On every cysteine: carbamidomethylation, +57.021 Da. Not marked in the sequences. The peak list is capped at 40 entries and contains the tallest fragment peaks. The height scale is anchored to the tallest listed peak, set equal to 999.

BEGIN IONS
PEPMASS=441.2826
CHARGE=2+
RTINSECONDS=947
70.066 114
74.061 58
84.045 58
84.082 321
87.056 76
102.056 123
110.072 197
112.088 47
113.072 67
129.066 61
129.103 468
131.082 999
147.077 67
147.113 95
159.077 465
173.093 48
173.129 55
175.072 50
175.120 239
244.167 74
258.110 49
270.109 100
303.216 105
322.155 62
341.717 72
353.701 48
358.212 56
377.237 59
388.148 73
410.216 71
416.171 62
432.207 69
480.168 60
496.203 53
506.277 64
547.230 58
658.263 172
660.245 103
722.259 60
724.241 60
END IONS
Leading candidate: AKPAAAKPK (55%)
Matched peaks:
m/z 147.11: y1
m/z 244.17: y2
m/z 341.72: y7++
m/z 129.10: y1-H2O
m/z 70.07: imm(P)
m/z 84.08: imm(K-NH3)

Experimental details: The biological source of the sample is Ectocarpus siliculosus. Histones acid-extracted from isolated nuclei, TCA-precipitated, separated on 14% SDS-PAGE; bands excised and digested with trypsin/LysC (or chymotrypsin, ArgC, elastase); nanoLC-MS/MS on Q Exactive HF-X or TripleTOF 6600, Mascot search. Proteins were cut into peptides with trypsin. The spectra come from Q Exactive HF-X, and fragmentation was by HCD.